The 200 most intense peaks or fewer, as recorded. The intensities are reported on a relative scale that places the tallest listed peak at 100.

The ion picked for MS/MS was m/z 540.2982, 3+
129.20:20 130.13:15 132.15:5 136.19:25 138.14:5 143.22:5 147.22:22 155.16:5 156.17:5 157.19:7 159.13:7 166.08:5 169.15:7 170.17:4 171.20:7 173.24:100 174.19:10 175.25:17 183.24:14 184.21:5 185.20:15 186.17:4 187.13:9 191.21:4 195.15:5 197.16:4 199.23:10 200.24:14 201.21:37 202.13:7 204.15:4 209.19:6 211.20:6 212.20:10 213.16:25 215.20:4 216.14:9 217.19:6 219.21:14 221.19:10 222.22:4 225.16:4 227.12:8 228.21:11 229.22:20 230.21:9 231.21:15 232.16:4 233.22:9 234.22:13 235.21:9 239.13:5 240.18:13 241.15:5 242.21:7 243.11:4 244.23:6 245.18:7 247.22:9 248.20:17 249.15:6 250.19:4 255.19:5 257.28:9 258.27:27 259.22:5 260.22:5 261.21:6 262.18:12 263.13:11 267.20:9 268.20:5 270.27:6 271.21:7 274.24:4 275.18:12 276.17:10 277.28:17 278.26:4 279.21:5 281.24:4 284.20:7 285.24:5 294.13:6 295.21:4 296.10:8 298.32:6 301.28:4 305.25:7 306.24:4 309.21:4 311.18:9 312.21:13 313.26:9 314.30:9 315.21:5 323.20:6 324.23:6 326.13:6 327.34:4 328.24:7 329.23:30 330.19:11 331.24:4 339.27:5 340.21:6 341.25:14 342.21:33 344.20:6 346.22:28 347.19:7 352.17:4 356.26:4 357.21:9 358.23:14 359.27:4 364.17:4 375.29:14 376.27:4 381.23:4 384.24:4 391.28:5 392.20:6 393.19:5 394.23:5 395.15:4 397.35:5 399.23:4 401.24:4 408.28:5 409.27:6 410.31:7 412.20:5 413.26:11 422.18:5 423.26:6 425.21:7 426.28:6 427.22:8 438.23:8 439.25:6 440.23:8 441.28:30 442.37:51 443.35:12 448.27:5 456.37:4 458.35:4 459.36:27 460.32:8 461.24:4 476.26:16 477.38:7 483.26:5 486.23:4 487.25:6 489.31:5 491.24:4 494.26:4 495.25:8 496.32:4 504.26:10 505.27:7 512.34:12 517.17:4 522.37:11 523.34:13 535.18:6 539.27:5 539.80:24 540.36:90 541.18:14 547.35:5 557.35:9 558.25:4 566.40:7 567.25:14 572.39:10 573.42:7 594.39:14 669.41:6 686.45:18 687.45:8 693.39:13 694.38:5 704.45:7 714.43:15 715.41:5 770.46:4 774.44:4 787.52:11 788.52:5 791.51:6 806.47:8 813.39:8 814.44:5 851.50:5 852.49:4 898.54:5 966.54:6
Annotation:
| m/z | ion |
|---|---|
| 147.22 | y1 |
| 173.24 | a2 |
| 201.21 | b2 |
| 275.18 | y2 |
| 311.18 | b3-18 |
| 312.21 | b3-17 |
| 329.23 | b3 |
| 346.22 | y3 |
| 441.28 | y4-18 |
| 459.36 | y4 |
| 460.32 | y4+i |
| 476.26 | b4 |
| 477.38 | b4+i |
| 557.35 | b5-18 |
| 558.25 | b5-18+i |
| 572.39 | y5 |
| 686.45 | y6 |
| 704.45 | b6 |
| 787.52 | y7 |
| 788.52 | y7+i |
Candidate peptides:
1. SIQFVEQTNLLAQK	confident, 99%
Modifications: none | Formula: C72H119N19O23 | Precursor mass error: +0.1 ppm | Matched intensity: 21% | Neutral mass: 1617.873 Da | Stretches of unproven order: S1-I2, V5-E6

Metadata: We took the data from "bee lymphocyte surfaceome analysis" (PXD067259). The sample analysed here came from Apis mellifera. Conditions of this sample: material: hemocytes; extract: cell-surface tryptic shaving peptides. Cleaved with trypsin. Instrument: Orbitrap Exploris 240 (fragmentation by HCD). The fragment scans are low resolution (about ±0.5 m/z).